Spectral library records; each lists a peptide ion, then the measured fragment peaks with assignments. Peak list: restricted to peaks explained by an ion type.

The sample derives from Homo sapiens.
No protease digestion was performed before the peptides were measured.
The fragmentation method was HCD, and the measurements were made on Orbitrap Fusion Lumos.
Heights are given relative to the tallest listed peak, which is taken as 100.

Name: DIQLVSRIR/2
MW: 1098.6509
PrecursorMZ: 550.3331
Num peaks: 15
158.093 26 y1-17
175.119 40 y1
201.123 62 a2
229.118 22 b2
357.177 21 b3
492.820 100 y8(2+)
514.310 17 y4-17
541.329 13 precursor-18(2+)
541.823 18 precursor-17(2+)
613.379 21 y5-17
630.404 12 y5
726.464 24 y6-17
812.466 15 b7
854.521 13 y7-17
871.556 12 y7
Certainty: very strong

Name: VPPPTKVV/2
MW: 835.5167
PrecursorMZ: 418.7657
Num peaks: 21
118.086 3 y1
167.118 3 internal-PP-28
169.134 34 a2
195.113 5 internal-PP
197.129 22 b2
230.150 3 internal-TK
296.160 3 internal-PPT
301.687 6 b6-18(2+)
310.691 5 b6(2+)
320.705 24 y6(2+)
327.202 6 internal-PTK
345.249 4 y3
369.232 36 y7(2+)
424.256 15 internal-PPTK
426.272 8 internal-PTKV
521.311 6 internal-PPPTK
523.323 10 internal-PPTKV
543.351 19 y5
620.376 4 b6
640.403 100 y6
737.455 6 y7
Certainty: very strong

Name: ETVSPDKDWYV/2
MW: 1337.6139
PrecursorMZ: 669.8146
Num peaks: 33
118.086 11 y1
136.076 100 immonium Y
157.097 6 internal-SP-28
159.092 20 immonium W
169.097 6 internal-VS-18
173.129 7 internal-TV-28
185.092 17 internal-SP
187.108 9 internal-VS
201.123 7 internal-TV
203.103 11 a2
213.087 38 b2-18
231.098 16 b2
244.129 6 internal-DK
281.150 30 y2
312.155 23 b3-18
330.166 7 b3
341.181 18 internal-PDK
399.188 17 b4-18
428.213 8 internal-SPDK
456.208 13 internal-PDKD
461.719 9 y7(2+)
642.288 33 internal-PDKDW
805.351 32 internal-PDKDWY
854.388 24 b8-18
872.399 19 b8
922.430 49 y7
991.455 9 y8-18
1009.461 29 y8
1030.485 12 a9
1040.467 20 b9-18
1058.479 58 b9
1108.534 9 y9
1221.536 7 b10
Certainty: very strong